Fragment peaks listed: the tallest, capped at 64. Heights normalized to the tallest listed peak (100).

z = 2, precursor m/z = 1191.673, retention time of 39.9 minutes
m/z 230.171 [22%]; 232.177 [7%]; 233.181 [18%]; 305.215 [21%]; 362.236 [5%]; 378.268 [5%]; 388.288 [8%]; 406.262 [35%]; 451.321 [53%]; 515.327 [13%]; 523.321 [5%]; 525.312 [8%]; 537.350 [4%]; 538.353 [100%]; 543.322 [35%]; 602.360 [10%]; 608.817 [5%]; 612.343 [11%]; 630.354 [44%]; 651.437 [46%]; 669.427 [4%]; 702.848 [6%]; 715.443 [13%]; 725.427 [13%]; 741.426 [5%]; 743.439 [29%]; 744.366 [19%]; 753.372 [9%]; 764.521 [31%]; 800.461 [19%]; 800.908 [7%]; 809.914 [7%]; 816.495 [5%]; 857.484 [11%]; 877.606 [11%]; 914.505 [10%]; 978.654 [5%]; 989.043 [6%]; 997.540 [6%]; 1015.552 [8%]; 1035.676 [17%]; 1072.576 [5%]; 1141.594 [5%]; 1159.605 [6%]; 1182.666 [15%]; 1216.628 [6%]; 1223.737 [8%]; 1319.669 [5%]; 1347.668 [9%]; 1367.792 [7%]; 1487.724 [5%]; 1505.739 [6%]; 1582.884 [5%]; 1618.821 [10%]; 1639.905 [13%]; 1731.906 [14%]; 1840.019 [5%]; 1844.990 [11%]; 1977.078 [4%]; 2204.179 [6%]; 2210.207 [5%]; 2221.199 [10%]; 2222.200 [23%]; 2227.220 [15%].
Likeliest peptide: [+304.2071]-THSLGGGTGSGMGTLLISK[+304.2071] 50%; alternatively [+304.2071]-THSLGGGTGSGMGTLLLSK[+304.2071] 50%
Annotated peaks, assuming the first: 305.22 (cleaved tag); 378.27 (a1); 406.26 (b1); 451.32 (y1); 515.33 (a2); 525.31 (b2-H2O); 538.35 (y2); 543.32 (b2); 602.36 (a3); 608.82 (b11++); 612.34 (b3-H2O); 630.35 (b3); 651.44 (y3); 702.85 (b13++); 715.44 (a4); 725.43 (b4-H2O); 743.44 (b4); 744.37 (b14-H2O++); 753.37 (b14++); 764.52 (y4); 800.46 (b5); 800.91 (b15-H2O++); 809.91 (b15++); 857.48 (b6); 877.61 (y5); 914.51 (b7); 978.65 (y6); 989.04 (y18++); 997.54 (b8-H2O); 1015.55 (b8); 1035.68 (y7); 1072.58 (b9); 1141.59 (b10-H2O); 1159.61 (b10); 1182.67 (parent-H2O++); 1216.63 (b11); 1223.74 (y9); 1319.67 (a12); 1347.67 (b12); 1367.79 (y11); 1487.72 (b14-H2O); 1505.74 (b14); 1582.88 (y14); 1618.82 (b15); 1639.91 (y15); 1731.91 (b16); 1840.02 (y17); 1844.99 (b17); 1977.08 (y18)

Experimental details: In terms of species, the sample is from Homo sapiens. Digested with trypsin. Fragmentation by HCD; spectra measured on Q Exactive HF.